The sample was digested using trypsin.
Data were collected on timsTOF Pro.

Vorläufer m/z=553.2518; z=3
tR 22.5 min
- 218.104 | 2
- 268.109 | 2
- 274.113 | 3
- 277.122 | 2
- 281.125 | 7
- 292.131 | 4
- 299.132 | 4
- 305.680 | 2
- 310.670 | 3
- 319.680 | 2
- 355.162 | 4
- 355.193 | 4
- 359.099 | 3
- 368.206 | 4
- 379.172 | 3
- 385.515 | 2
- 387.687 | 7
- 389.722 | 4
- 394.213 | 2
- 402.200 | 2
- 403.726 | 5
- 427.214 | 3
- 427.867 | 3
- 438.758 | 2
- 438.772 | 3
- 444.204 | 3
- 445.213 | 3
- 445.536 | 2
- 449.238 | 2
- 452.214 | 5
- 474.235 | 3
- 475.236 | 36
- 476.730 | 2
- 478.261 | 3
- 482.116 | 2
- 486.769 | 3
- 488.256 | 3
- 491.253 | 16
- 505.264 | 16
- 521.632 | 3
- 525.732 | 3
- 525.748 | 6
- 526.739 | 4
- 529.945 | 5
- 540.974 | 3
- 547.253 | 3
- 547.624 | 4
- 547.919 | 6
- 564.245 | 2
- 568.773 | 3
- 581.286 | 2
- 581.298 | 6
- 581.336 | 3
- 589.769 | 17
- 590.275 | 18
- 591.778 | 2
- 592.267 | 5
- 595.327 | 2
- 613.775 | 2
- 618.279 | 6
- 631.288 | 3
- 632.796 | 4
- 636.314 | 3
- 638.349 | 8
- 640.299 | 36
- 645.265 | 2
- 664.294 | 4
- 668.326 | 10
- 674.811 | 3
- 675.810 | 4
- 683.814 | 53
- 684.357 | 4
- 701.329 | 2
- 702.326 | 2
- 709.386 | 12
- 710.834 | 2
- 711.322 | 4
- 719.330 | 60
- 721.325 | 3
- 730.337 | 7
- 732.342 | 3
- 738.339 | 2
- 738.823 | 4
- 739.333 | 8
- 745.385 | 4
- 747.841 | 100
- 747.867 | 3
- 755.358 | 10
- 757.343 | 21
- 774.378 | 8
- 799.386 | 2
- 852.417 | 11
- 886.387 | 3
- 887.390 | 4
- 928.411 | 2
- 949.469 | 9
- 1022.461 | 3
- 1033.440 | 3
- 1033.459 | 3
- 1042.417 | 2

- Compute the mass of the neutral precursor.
  1656.734 Da; that is (m/z − 1.00728) times 3.

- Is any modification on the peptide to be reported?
  Yes, this peptide has carbamidomethylation on C12.

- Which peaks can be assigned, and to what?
  491.253,y3
774.378,y6
387.687,y6^2
452.214,y7^2
525.748,y8^2
589.769,y9^2
640.299,y10^2
683.814,y11^2
719.330,y12^2
747.841,y13^2
292.131,b3
757.343,y6-NH3
379.172,y6-NH3^2
886.387,y7-NH3
1033.459,y8-NH3
631.288,y10-H2O^2
674.811,y11-H2O^2
738.823,y13-H2O^2
739.333,y13-NH3^2
274.113,b3-H2O
547.253,prec-H2O^3
445.213,int. FEPA
590.275,y9^2+i

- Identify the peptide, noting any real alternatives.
  * YGASTQFEPADC[Carbamidomethyl]RR - 99%

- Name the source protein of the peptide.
  Aminopeptidase (OKA104_LOCUS835, A0A813TXQ5, Adineta steineri), residues 135 to 148; the same sequence is also encoded elsewhere (other genes: 14).